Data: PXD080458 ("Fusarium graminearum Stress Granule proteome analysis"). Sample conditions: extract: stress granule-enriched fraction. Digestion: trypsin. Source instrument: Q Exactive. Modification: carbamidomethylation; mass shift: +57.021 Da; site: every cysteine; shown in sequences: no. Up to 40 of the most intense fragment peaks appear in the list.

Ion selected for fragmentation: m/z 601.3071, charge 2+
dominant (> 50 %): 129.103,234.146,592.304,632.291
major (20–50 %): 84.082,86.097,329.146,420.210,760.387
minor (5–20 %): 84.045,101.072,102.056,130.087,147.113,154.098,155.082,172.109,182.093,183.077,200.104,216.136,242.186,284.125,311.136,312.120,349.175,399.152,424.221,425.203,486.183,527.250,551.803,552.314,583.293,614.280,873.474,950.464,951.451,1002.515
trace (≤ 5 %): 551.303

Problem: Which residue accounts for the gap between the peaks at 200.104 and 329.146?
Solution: Difference 129.042, in line with glutamate (E) (residue mass 129.043).

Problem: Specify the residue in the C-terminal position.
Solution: Lysine, symbol K.

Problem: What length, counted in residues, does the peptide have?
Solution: 11 residues in total.

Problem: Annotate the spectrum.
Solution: 147.113: y1 +K, 234.146: y2 +S, 349.175: y3 +D, 420.210: y4 +A, 632.291: y6 +PD, 760.387: y7 +K, 873.474: y8 +L, 1002.515: y9 +E, 200.104: b2 +QA, 329.146: b3 +E, 129.103: y1-H2O, 130.087: y1-NH3, 216.136: y2-H2O, 614.280: y6-H2O, 182.093: b2-H2O, 183.077: b2-NH3, 311.136: b3-H2O, 312.120: b3-NH3, 424.221: b4-H2O, 425.203: b4-NH3, 552.314: b5-H2O, 950.464: b9-H2O, 951.451: b9-NH3, 101.072: a1, 172.109: a2, 592.304: p-H2O++, 242.186: int LK, 284.125: int PDA, 399.152: int PDAD, 486.183: int PDADS, 84.045: immonium E-H2O, 84.082: immonium K-NH3, 86.097: immonium L/I, 102.056: immonium E

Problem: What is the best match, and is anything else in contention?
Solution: QAELKPDADSK
Confidence: 0.99

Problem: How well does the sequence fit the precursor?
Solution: The calculated m/z comes out at 601.3066, for an error of +0.8 ppm.

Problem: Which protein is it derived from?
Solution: DUF410 domain-containing protein (FUG_LOCUS122042, A0A2H3HJF5, Gibberella zeae), residues 77 to 87.

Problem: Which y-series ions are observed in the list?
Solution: y1, y2, y3, y4, y6, y7, y8 and y9.

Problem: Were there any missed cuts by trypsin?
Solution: There are none.